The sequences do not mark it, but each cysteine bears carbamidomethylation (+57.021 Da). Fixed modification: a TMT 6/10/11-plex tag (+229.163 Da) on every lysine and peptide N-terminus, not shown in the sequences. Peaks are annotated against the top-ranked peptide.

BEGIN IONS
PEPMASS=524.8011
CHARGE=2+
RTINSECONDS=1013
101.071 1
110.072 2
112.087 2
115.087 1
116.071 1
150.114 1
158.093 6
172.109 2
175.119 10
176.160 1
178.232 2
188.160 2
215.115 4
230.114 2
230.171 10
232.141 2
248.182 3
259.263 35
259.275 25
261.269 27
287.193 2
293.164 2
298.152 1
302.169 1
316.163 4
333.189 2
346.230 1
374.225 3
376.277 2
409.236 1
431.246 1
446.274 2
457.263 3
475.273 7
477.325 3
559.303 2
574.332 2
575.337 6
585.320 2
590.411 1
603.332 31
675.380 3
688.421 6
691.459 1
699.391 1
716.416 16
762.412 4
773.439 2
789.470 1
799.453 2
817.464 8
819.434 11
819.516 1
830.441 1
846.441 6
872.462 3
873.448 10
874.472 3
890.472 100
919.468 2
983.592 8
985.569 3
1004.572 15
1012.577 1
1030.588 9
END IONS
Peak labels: 603.332 b(4) | 716.416 b(5) | 175.119 y(1) | 230.171 whole tag | 817.464 b(6) | 475.273 b(3) | 688.421 a(5) | 575.337 a(4) | 158.093 y(1)-NH3 | 215.115 y(2)-NH3 | 316.163 y(3)-NH3 | 762.412 y(7) | 675.380 y(6) | 374.225 b(2) | 457.263 b(3)-H2O | 446.274 y(4) | 112.087 imm. R-NH3 | 232.141 y(2) | 333.189 y(3) | 287.193 b(1) | 574.332 y(5) | 585.320 b(4)-H2O | 799.453 b(6)-H2O | 346.230 a(2) | 699.391 b(5)-NH3 | 789.470 a(6) | 101.071 imm. Q
First choice: GSTQLTGR
Est. probability: 0.99
Monoisotopic mass: 1047.5876 Da | Intensity explained: 32% | Cleavages seen: 7 of 7 | From protein: Uncharacterized FAD-linked oxidoreductase YvdP (yvdP, O06997) | Protein positions: 2-9 | Species: Bacillus subtilis

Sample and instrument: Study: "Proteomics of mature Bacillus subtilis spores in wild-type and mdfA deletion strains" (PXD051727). The sample comes from Bacillus subtilis PY79. Conditions of this sample: strain: PY79; material: mature spores; extract: high pH reversed-phase peptide fraction; fraction: 4. Protease used: trypsin. Instrument | Orbitrap Fusion.